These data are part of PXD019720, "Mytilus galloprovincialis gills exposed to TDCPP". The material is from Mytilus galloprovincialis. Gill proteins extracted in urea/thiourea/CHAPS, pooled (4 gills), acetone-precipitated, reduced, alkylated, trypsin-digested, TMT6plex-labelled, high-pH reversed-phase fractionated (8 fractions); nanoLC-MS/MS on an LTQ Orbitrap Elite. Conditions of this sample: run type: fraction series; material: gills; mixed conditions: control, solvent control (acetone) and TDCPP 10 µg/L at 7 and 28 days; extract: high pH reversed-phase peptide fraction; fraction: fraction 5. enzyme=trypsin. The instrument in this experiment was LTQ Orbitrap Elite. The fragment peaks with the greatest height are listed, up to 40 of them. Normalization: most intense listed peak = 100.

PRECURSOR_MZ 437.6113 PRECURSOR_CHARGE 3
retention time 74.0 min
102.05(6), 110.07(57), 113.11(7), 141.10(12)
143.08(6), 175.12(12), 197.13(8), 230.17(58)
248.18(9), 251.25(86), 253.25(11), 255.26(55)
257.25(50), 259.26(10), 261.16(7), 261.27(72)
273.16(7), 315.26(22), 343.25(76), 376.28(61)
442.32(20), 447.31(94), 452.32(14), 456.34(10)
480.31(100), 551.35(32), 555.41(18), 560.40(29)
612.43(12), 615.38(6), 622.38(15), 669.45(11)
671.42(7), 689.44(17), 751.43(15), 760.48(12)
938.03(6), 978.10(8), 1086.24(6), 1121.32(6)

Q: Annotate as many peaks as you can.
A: 376.28: y1, 447.31: y2, 560.40: y3, 689.44: y4, 760.48: y5, 343.25: b1, 480.31: b2, 551.35: b3, 622.38: b4, 751.43: b5, 671.42: y4-H2O, 315.26: a1, 452.32: a2, 143.08: internal AA, 102.05: imm(E), 110.07: imm(H), 230.17: tag ion

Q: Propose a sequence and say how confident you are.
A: (+229.16)-LHAAELAK(+229.16)
Posterior probability: 99%

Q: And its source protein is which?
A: Zinc finger protein DZIP1 (MGAL_10B065445, A0A8B6BPY5), residues 290 to 297.

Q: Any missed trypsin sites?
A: Count: 0.